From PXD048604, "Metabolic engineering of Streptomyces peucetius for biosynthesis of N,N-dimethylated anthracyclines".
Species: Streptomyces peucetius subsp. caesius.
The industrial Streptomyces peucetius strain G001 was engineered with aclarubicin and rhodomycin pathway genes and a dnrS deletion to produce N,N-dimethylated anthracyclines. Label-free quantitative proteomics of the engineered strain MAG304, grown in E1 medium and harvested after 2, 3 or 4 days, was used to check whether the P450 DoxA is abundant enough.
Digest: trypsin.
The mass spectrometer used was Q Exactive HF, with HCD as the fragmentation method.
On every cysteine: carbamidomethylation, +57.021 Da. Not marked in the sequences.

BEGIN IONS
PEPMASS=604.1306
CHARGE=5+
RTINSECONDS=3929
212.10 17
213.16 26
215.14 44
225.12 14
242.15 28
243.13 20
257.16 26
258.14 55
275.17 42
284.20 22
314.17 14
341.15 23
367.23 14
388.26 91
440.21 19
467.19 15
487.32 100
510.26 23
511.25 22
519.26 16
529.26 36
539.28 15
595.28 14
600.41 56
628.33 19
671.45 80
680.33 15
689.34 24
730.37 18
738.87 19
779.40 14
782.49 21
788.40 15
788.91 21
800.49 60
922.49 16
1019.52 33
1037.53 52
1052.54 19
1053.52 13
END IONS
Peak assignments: [(275.17, "y2 +QK"), (388.26, "y3 +L"), (487.32, "y4 +V"), (600.41, "y5 +L"), (671.45, "y6 +A"), (800.49, "y7 +E"), (243.13, "b2 +EL"), (1037.53, "b9"), (519.26, "b9^2+"), (689.34, "b12^2+ +PNE"), (738.87, "b13^2+ +V"), (788.40, "b14^2+ +V"), (1052.54, "b19^2+"), (257.16, "y2-H2O"), (258.14, "y2-NH3"), (225.12, "b2-H2O"), (1019.52, "b9-H2O"), (510.26, "b9-H2O^2+"), (680.33, "b12-H2O^2+"), (779.40, "b14-H2O^2+"), (215.14, "a2"), (212.10, "int PN"), (213.16, "int LV"), (242.15, "int LQ"), (284.20, "int ALV"), (314.17, "int IEA"), (341.15, "int PNE"), (467.19, "int HDVD"), (539.28, "int PNEVV"), (788.91, "b14^2+ isotope")]
Sequence: ELSIKHDVDPNEVVKVGDEIEALVLQK
Probability: 99%
Chemical formula: C133H222N34O45
Monoisotopic mass: 3015.6128 Da
Precursor mass error: +1.3 ppm
Explained intensity: 84%
Bond coverage: 12 of 26
Neutral mass: 3015.617 Da
Residues the ladder does not order: E1-L2, S3-D9, P10-E12, K15-E19, Q26-K27